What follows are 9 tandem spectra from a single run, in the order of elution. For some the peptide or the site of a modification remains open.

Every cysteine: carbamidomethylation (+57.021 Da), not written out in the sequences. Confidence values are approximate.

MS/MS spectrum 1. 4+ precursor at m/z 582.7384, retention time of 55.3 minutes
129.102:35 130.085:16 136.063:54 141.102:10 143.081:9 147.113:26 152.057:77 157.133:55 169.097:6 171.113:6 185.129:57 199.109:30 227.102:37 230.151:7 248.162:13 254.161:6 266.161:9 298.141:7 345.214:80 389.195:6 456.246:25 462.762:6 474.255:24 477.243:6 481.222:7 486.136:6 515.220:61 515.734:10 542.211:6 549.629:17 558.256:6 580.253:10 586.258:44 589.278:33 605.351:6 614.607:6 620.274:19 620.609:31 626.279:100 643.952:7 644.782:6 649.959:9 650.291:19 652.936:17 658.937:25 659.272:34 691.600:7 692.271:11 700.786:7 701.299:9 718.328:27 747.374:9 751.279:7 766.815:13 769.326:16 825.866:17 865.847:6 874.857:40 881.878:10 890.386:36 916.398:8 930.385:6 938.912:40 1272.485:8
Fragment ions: 129.102 = y_1-18 | 130.085 = y_1-17 | 147.113 = y_1 | 157.133 = a_2 | 185.129 = b_2 | 230.151 = y_2-18 | 248.162 = y_2 | 298.141 = int APE | 345.214 = y_3 | 456.246 = y_4-18 | 474.255 = y_4 | 477.243 = int PELH | 589.278 = y_5 | 691.600 = y_17^3 | 701.299 = y_6-17 | 718.328 = y_6 | 874.857 = y_15-98^2 | 916.398 = y_8-98
Best match: IAAPELHKGDS[+79.9663]DS[+79.9663]EEDEPTK
Chance of being right: 0.99
Error: +0.1 ppm; Bond coverage: 8 of 19; Taxon: Homo sapiens; Precursor neutral mass: 2326.924 Da

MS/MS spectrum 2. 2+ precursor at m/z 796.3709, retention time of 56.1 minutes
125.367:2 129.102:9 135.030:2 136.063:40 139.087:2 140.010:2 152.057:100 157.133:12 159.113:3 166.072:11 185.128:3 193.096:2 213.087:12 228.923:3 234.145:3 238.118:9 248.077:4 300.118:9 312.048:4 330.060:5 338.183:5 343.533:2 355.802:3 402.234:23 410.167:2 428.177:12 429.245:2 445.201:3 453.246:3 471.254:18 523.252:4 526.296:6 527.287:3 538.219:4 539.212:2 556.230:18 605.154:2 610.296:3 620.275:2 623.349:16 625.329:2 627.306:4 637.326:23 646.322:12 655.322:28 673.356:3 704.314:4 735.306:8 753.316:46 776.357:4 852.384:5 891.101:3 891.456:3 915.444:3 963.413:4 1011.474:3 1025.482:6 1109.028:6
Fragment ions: 129.102 = y_1-18 | 157.133 = a_2 | 185.128 = b_2 | 234.145 = y_2 | 300.118 = int PDS | 402.234 = y_4 | 428.177 = int PDSQ | 453.246 = int QQVP | 471.254 = y_5-98 | 655.322 = y_13-98^2 | 704.314 = y_13^2 | 735.306 = y_7-18 | 753.316 = y_7 | 852.384 = y_8 | 963.413 = y_9-17
Best match: ALPDSQQVPSS[+79.9663]PASK
Chance of being right: 0.85
Competing matches: other 0.15
Error: -1.1 ppm; Bond coverage: 5 of 14; Taxon: Homo sapiens; Precursor neutral mass: 1590.727 Da

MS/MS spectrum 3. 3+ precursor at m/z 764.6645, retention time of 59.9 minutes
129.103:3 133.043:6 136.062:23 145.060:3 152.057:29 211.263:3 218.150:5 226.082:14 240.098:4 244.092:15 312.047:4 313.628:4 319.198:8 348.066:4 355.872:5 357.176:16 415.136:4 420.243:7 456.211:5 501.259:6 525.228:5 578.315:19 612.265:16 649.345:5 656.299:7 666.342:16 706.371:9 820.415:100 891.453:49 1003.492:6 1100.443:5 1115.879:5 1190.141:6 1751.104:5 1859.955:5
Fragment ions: 129.103 = y_1-18 | 133.043 = imm(C(cam)) | 145.060 = int SG | 218.150 = y_2 | 244.092 = b_3-18 | 319.198 = y_3 | 357.176 = b_4-18 | 420.243 = y_4 | 501.259 = y_12-18^2 | 578.315 = y_6 | 649.345 = y_7 | 706.371 = y_8 | 820.415 = y_10 | 891.453 = y_11
Best match: SSSISGEICGS[+79.9663]QQAGGGAGTTTAK
Chance of being right: 0.25
Competing matches: SSS[+79.9663]ISGEICGSQQAGGGAGTTTAK 0.20; SS[+79.9663]SISGEICGSQQAGGGAGTTTAK 0.20; S[+79.9663]SSISGEICGSQQAGGGAGTTTAK 0.15; other 0.20
Precursor neutral mass: 2290.972 Da

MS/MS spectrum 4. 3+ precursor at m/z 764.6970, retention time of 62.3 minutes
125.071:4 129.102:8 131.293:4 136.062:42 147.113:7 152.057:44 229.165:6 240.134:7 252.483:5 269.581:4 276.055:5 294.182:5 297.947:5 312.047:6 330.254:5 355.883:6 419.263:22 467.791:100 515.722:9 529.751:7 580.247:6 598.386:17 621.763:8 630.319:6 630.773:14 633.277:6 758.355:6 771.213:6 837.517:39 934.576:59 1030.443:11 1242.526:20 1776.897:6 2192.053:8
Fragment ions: 129.102 = y_1-18 | 147.113 = y_1 | 240.134 = int PAA | 419.263 = y_8^2 | 467.791 = y_9^2 | 515.722 = b_9-98^2 | 580.247 = b_10-98^2 | 598.386 = y_5 | 630.319 = b_5 | 630.773 = b_11-98^2 | 837.517 = y_8 | 934.576 = y_9 | 1030.443 = b_9-98
Best match: KRESES[+79.9663]ESDETPPAAPQLIK
Chance of being right: 0.50
Competing matches: KRESESES[+79.9663]DETPPAAPQLIK 0.35; KRES[+79.9663]ESESDETPPAAPQLIK 0.05
Taxon: Homo sapiens; Precursor neutral mass: 2291.069 Da

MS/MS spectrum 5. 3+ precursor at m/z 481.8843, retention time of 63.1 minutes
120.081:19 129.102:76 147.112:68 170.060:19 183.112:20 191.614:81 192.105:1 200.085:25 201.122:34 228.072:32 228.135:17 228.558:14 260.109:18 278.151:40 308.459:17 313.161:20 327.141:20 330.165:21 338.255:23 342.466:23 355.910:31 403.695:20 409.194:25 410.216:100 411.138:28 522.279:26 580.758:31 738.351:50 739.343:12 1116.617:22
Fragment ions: 129.102 = y_1-18 | 147.112 = y_1 | 278.151 = y_2 | 313.161 = b_3-98 | 330.165 = int SEL | 409.194 = y_3 | 410.216 = b_4-98 | 411.138 = b_3 | 522.279 = y_4 | 738.351 = y_6
Best match: SRS[+79.9663]PPTSELMMK
Chance of being right: 0.75
Competing matches: S[+79.9663]RSPPTSELMMK 0.25
Taxon: Homo sapiens; Precursor neutral mass: 1442.631 Da

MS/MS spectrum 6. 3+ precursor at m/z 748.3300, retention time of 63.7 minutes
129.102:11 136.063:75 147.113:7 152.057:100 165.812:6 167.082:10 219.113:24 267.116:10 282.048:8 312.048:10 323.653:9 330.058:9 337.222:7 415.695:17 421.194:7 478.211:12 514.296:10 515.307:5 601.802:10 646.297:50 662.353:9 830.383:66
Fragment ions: 129.102 = y_1-18 | 147.113 = y_1 | 282.048 = int GGS[+79.9663] | 323.653 = y_7^2 | 415.695 = y_9^2 | 478.211 = y_5 | 646.297 = y_7 | 662.353 = b_7 | 830.383 = y_9
Best match: EPGPPLASSQGGS[+79.9663]PAPSPAGCGGK
Chance of being right: 0.70
Competing matches: EPGPPLASS[+79.9663]QGGSPAPSPAGCGGK 0.10; EPGPPLAS[+79.9663]SQGGSPAPSPAGCGGK 0.10
Taxon: Homo sapiens; Precursor neutral mass: 2241.968 Da

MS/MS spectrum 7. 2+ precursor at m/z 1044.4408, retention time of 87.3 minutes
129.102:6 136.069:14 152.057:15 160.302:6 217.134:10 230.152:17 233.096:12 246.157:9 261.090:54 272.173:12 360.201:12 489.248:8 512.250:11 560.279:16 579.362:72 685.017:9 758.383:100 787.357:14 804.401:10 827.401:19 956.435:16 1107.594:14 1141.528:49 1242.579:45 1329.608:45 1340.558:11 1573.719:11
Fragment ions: 233.096 = a_2 | 246.157 = y_2 | 261.090 = b_2 | 360.201 = y_3 | 489.248 = y_4 | 560.279 = y_5 | 758.383 = y_7 | 787.357 = y_15-98^2 | 827.401 = y_8-98 | 956.435 = y_9-98 | 1141.528 = y_11-98 | 1242.579 = y_12-98 | 1329.608 = y_13-98 | 1340.558 = y_12 | 1573.719 = y_15-98
Best match: MEVGPFSTGQES[+79.9663]PTAENAR
Chance of being right: 0.99
Error: +0.2 ppm; Bond coverage: 7 of 18; Taxon: Homo sapiens; Precursor neutral mass: 2086.867 Da

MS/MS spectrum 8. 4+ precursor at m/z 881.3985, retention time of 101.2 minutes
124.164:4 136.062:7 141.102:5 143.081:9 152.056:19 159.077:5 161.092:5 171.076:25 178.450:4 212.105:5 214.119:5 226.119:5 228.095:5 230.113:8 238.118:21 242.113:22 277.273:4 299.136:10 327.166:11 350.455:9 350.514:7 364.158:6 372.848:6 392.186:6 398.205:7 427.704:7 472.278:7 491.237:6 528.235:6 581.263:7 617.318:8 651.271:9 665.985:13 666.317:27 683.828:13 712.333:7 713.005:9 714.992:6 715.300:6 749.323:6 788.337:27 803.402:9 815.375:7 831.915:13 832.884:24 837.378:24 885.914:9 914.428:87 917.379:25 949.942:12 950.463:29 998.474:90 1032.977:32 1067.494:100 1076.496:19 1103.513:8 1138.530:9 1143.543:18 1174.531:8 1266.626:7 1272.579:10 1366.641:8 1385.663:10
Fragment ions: 143.081 = int AA | 159.077 = int SA | 161.092 = a_2 | 171.076 = b_2-18 | 212.105 = int SAA-18 | 214.119 = int AAA | 226.119 = int PAG | 230.113 = int SAA | 242.113 = b_3-18 | 327.166 = int APSA | 398.205 = int PSAAA | 491.237 = y_4 | 651.271 = y_5 | 665.985 = y_19^3 | 666.317 = y_19^3 13C | 788.337 = y_6 | 815.375 = b_10 | 885.914 = y_16^2 | 914.428 = y_17^2 | 917.379 = y_7 | 949.942 = y_18^2 | 998.474 = y_19^2 | 1032.977 = y_20-98^2 | 1076.496 = y_21-98^2 | 1143.543 = y_9 | 1272.579 = y_10 | 1385.663 = y_11
Best match: STAPSAAASASASAAASS[+79.9663]PAGGGAEALELLEHCGVCR
Chance of being right: 0.80
Competing matches: other 0.20
Precursor neutral mass: 3521.565 Da

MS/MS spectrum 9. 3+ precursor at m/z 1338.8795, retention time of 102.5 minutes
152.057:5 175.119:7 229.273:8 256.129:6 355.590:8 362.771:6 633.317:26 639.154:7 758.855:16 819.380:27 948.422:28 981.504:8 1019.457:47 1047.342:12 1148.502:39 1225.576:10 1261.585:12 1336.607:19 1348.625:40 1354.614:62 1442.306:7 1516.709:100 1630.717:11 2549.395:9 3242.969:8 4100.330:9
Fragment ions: 175.119 = y_1 | 256.129 = int PAS | 633.317 = y_5 | 758.855 = y_14^2 | 819.380 = y_7 | 948.422 = y_8 | 1019.457 = y_9 | 1148.502 = y_10 | 1225.576 = b_11 | 1261.585 = y_11 | 1336.607 = b_12-18 | 1348.625 = y_12 | 1354.614 = b_12 | 1516.709 = y_14
Best match: EAPERPSLEDTEPSDS[+79.9663]GDEMMDPASLEAEADQGLCR
Chance of being right: 0.50
Competing matches: EAPERPSLEDTEPS[+79.9663]DSGDEMMDPASLEAEADQGLCR 0.35
Taxon: Homo sapiens; Precursor neutral mass: 4013.617 Da

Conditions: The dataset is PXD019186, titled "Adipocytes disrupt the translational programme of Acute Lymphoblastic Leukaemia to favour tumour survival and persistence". Taxon: Homo sapiens. The study asks how bone marrow adipocytes change the signalling of acute lymphoblastic leukaemia cells. Nalm-6 cells were co-cultured with 3T3-L1 adipocytes or pre-adipocytes for 24 or 72 h, then profiled by label-free phosphoproteomics. There were two biological replicates per condition, each injected twice. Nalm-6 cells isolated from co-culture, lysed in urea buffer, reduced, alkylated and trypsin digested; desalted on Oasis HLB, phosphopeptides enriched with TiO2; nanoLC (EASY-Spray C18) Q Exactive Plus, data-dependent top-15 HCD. The sample: strain: Nalm-6; material: leukaemia cells isolated from co-culture; health: acute lymphoblastic leukaemia; medium: RPMI 1640 with 10% FBS; extract: phosphopeptides (TiO2 enrichment). Protein digestion was performed with trypsin.